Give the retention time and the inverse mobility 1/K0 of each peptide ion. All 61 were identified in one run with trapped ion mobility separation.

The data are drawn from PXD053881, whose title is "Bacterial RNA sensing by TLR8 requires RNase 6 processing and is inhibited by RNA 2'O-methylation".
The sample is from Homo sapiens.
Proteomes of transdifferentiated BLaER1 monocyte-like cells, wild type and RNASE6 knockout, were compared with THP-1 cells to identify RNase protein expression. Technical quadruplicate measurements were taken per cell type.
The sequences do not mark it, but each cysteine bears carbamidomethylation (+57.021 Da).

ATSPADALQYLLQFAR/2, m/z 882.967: 95.1 min, 1/K0 1.098
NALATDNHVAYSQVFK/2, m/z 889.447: 46.3 min, 1/K0 1.137
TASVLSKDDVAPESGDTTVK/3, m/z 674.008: 31.1 min, 1/K0 0.953
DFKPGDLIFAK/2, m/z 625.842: 68.7 min, 1/K0 0.939
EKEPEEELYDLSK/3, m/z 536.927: 46.0 min, 1/K0 0.835
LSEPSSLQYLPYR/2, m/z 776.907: 64.8 min, 1/K0 1.021
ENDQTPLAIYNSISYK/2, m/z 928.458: 73.4 min, 1/K0 1.113
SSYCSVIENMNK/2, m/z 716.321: 44.1 min, 1/K0 0.961
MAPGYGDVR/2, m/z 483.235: 17.3 min, 1/K0 0.834
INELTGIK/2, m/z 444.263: 25.6 min, 1/K0 0.804
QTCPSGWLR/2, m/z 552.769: 33.3 min, 1/K0 0.872
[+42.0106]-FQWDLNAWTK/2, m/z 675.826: 90.9 min, 1/K0 0.949
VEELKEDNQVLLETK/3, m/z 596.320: 40.6 min, 1/K0 0.840
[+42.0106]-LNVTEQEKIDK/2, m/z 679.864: 29.9 min, 1/K0 0.970
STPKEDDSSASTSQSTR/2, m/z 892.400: 2.7 min, 1/K0 1.056
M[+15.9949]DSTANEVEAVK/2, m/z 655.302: 16.5 min, 1/K0 0.949
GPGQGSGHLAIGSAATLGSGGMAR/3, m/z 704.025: 44.2 min, 1/K0 1.018
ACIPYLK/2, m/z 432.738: 40.6 min, 1/K0 0.826
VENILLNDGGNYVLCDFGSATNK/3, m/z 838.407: 83.7 min, 1/K0 0.956
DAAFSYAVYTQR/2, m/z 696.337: 54.6 min, 1/K0 0.994
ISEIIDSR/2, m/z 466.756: 23.8 min, 1/K0 0.814
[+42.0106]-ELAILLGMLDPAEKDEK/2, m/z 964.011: 95.2 min, 1/K0 1.268
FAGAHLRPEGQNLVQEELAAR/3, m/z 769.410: 53.7 min, 1/K0 0.942
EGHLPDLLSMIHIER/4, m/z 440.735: 82.3 min, 1/K0 0.797
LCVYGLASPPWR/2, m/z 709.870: 75.2 min, 1/K0 1.006
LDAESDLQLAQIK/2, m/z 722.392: 61.8 min, 1/K0 1.002
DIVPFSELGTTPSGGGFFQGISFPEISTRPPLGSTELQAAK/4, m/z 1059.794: 92.1 min, 1/K0 1.161
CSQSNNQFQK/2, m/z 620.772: 6.2 min, 1/K0 0.907
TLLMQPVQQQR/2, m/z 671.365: 37.9 min, 1/K0 0.961
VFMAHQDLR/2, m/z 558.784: 19.5 min, 1/K0 0.899
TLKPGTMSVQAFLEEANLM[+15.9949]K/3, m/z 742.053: 80.0 min, 1/K0 0.914
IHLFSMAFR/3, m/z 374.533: 65.3 min, 1/K0 0.732
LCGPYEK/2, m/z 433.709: 10.8 min, 1/K0 0.802
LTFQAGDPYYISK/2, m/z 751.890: 61.0 min, 1/K0 1.048
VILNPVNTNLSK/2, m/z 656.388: 47.5 min, 1/K0 0.971
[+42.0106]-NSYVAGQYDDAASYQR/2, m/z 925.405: 43.5 min, 1/K0 1.085
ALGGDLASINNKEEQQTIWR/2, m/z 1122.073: 62.1 min, 1/K0 1.231
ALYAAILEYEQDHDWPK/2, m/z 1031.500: 79.2 min, 1/K0 1.290
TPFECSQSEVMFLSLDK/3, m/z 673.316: 60.9 min, 1/K0 0.864
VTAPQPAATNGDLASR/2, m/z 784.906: 26.9 min, 1/K0 1.009
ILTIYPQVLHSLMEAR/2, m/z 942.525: 85.2 min, 1/K0 1.243
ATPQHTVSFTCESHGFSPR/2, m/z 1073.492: 31.7 min, 1/K0 1.294
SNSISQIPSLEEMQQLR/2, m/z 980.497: 75.0 min, 1/K0 1.099
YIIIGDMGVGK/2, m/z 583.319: 65.4 min, 1/K0 0.888
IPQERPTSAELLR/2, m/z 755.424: 32.1 min, 1/K0 1.009
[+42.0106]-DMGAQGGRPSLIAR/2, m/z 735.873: 82.2 min, 1/K0 1.073
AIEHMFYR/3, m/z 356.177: 27.8 min, 1/K0 0.715
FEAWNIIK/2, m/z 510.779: 66.8 min, 1/K0 0.833
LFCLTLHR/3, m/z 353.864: 49.8 min, 1/K0 0.700
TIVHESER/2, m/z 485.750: 3.2 min, 1/K0 0.830
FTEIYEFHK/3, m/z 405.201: 40.3 min, 1/K0 0.739
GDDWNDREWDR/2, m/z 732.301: 30.9 min, 1/K0 1.002
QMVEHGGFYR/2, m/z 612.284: 16.4 min, 1/K0 0.948
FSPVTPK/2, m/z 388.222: 16.1 min, 1/K0 0.745
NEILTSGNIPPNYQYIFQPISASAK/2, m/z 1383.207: 84.7 min, 1/K0 1.366
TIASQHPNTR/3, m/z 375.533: 2.9 min, 1/K0 0.722
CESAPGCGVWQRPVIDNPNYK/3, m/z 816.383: 51.1 min, 1/K0 0.913
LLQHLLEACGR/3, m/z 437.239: 40.5 min, 1/K0 0.774
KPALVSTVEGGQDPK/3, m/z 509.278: 21.2 min, 1/K0 0.847
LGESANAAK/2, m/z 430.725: 4.9 min, 1/K0 0.766
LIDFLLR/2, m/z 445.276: 83.9 min, 1/K0 0.799